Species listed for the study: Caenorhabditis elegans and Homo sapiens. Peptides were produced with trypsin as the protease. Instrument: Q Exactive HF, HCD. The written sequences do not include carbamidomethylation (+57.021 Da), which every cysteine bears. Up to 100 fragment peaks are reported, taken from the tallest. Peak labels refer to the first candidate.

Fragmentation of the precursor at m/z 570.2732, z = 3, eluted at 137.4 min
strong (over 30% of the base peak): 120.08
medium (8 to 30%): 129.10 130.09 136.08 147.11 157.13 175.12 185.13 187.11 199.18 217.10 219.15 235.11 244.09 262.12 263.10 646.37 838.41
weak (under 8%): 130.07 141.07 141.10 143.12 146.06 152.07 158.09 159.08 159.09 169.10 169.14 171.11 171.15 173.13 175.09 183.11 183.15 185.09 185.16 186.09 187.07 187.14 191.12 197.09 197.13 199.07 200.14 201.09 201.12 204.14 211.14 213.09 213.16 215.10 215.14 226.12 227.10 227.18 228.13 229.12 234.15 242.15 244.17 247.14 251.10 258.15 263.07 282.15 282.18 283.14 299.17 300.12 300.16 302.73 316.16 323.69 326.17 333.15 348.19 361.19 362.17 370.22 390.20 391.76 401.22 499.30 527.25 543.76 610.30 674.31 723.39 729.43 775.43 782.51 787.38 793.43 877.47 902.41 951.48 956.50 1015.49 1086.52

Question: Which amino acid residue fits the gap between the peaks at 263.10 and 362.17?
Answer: Spacing 99.07 -> valine (V), residue mass 99.07.

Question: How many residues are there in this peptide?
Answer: Residues: 14.

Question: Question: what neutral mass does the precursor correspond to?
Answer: Neutral mass: 1707.798 Da; formula: (m/z − 1.00728) × 3.

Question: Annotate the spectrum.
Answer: 147.11 y1+, 390.20 y3+, 527.25 y4+, 787.38 y6+, 902.41 y7+, 1015.49 y8+, 1086.52 y9+, 543.76 y9++, 263.10 b2+, 362.17 b3+, 129.10 y1-H2O+, 130.09 y1-NH3+, 258.15 y2-H2O+, 130.07 y2-NH3++, 610.30 y5-CH4SO+, 838.41 y7-CH4SO+, 235.11 a2+, 299.17 int. NAL, 300.16 int. ALD, 333.15 int. FNA, 361.19 int. VFN, 120.08 imm(F)

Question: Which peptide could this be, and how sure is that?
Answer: FDVFNALDLM(+15.99)HNEK (near certain, 99%)